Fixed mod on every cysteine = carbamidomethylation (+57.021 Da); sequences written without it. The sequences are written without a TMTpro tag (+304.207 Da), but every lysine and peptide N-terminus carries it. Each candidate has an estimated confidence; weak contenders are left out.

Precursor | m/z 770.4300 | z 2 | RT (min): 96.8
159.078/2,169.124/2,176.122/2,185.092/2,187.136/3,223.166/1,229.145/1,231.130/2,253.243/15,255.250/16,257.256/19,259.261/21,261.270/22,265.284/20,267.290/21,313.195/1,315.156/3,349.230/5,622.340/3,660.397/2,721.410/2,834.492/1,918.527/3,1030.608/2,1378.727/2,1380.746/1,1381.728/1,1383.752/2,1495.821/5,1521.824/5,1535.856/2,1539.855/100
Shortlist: {"TTDVLTITTDR": "90%"}
Modifications: only the fixed ones
Mass error: -1.4 ppm
Share of listed intensity explained: 39%
Bond coverage: 3 of 10
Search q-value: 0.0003
Precursor neutral mass: 1538.845 Da
Fragment ions: 918.527 is y8; 622.340 is b3; 721.410 is b4; 834.492 is b5; 1030.608 is b7-18; 1539.855 is p

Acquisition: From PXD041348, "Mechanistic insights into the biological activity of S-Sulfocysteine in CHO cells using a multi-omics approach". The sample analysed here came from Cricetulus griseus. Sample details: run type: fraction series; strain: CHO-K1 GS; material: cells; extract: tryptic peptides, high pH reversed-phase fraction; fraction: fraction 2. The protease used was trypsin. The experiment used timsTOF Pro as its mass spectrometer.